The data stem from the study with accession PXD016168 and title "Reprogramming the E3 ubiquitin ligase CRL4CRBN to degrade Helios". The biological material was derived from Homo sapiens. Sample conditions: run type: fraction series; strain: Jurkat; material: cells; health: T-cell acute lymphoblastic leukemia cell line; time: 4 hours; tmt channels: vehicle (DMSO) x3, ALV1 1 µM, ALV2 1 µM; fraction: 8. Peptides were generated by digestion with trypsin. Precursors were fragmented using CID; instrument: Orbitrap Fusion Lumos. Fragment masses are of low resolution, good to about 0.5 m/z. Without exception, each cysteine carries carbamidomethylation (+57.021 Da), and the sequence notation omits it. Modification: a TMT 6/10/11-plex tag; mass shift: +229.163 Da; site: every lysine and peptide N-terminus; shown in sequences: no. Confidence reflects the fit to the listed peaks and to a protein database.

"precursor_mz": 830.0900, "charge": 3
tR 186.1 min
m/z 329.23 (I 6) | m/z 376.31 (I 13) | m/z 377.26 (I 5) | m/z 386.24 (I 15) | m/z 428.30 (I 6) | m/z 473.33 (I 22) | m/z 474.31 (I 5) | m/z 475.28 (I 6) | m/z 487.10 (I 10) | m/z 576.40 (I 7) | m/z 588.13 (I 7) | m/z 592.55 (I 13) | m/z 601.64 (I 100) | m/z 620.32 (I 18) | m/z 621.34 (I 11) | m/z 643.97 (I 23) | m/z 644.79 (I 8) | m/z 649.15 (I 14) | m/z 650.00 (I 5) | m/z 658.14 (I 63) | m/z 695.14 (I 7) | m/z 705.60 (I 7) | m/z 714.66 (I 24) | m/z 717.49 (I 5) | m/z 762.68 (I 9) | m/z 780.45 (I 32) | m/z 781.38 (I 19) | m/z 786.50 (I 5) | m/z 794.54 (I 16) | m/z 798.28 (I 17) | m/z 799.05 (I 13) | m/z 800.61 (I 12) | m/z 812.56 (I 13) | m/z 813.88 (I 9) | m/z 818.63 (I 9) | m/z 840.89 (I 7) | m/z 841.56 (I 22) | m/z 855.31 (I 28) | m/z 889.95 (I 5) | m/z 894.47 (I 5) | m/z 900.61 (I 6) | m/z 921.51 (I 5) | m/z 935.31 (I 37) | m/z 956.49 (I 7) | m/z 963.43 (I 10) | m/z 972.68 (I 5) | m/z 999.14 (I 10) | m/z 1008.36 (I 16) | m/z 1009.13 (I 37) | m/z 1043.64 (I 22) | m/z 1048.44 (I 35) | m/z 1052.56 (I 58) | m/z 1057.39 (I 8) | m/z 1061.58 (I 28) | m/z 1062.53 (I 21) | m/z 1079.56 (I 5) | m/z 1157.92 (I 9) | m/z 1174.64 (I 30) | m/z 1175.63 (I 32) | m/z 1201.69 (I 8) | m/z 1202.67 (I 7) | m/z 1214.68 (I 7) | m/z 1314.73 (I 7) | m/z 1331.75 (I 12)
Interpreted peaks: [(601.64, "b9++"), (658.14, "b10++"), (935.31, "b15++"), (780.45, "y6+"), (1174.64, "y10+"), (855.31, "b14++"), (1061.58, "y9+"), (714.66, "b11++"), (473.33, "y4+"), (1062.53, "y9+ iso1"), (781.38, "y6+ iso1"), (620.32, "y5+"), (386.24, "y3+"), (649.15, "b10-H2O++"), (487.10, "b6++"), (1157.92, "b19++"), (1201.69, "b9+"), (1314.73, "b10+"), (705.60, "b11-H2O++"), (588.13, "y10++"), (474.31, "y4+ iso1"), (972.68, "b6+")]
Best hit: HLYTLDGGDIIN[-17.0265]ALCFSPNR
Conf.: likely
Neutral mass: 2487.248 Da